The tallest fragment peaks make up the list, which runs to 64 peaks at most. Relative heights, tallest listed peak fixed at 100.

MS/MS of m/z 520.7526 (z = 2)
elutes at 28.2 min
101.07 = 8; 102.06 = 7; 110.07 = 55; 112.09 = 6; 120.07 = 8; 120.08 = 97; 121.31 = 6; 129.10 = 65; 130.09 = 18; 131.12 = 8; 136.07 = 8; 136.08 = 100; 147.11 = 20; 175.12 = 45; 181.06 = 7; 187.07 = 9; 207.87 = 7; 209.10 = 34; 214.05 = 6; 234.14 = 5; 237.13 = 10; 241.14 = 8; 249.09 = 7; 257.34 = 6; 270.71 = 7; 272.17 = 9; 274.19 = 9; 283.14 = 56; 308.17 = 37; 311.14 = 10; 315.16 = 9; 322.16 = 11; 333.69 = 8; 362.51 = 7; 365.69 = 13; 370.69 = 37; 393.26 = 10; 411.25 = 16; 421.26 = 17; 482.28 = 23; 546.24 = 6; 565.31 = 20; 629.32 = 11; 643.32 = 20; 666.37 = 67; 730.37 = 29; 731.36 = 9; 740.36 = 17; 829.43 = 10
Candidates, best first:
* FYTM(ox)AHVR - secure
Mods: oxidation on M4
Chemical formula: C47H69N13O12S
Stretches of unproven order: F1-Y2
Peak labels:
- 175.12: y1
- 274.19: y2
- 411.25: y3
- 482.28: y4
- 629.32: y5
- 315.16: y5++
- 730.37: y6
- 365.69: y6++
- 311.14: b2
- 666.37: y6-CH4SO
- 333.69: y6-CH4SO++
- 829.43: y7-CH4SO
- 283.14: a2
- 209.10: internal AH
- 237.13: internal HV
- 308.17: internal AHV
- 110.07: H immonium
- 112.09: R-NH3 immonium
- 120.08: F immonium
- 136.08: Y immonium

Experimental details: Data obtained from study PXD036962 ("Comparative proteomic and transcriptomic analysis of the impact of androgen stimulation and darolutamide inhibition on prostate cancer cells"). Origin (species): Homo sapiens. For digestion, trypsin was used. Fragmentation by HCD; spectra measured on Q Exactive Plus.